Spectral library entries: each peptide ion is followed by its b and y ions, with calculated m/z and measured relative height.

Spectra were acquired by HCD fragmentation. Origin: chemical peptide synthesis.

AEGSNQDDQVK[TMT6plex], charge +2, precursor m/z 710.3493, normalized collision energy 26
201.087 10 b2
258.108 6 b3
345.140 6 b4
376.276 100 y1
459.183 13 b5
475.344 48 y2
481.261 5 y6^2
538.283 11 y7^2
581.799 5 y8^2
587.242 9 b6
603.403 27 y3
610.309 31 y9^2
674.831 5 y10^2
718.430 28 y4
817.296 7 b8
833.457 60 y5
961.515 24 y6
1044.423 12 b10
1075.558 12 y7
1219.612 6 y9

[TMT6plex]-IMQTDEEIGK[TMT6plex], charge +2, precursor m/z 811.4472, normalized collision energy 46
343.254 100 b1
376.276 25 y1
433.297 42 y2
474.295 41 b2
546.381 18 y3
602.353 21 b3
675.424 7 y4
703.401 4 b4
804.466 6 y5
818.428 28 b5
919.493 10 y6
947.471 11 b6
1076.513 7 b7

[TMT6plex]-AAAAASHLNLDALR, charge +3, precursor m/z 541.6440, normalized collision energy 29
175.119 16 y1
288.203 2 y2
301.207 2 b1
359.240 22 y3
405.227 85 b7^2
443.282 6 b3
461.769 38 b8^2
474.267 16 y4
476.272 30 y8^2
514.319 16 b4
518.790 35 b9^2
519.788 15 y9^2
575.333 10 b10^2
585.356 30 b5
587.351 19 y5
632.846 30 b11^2
661.862 2 y13^2
668.365 18 b12^2
672.388 78 b6
701.394 100 y6
724.907 5 b13^2
809.447 4 b7
814.478 70 y7
951.537 8 y8
1038.569 2 y9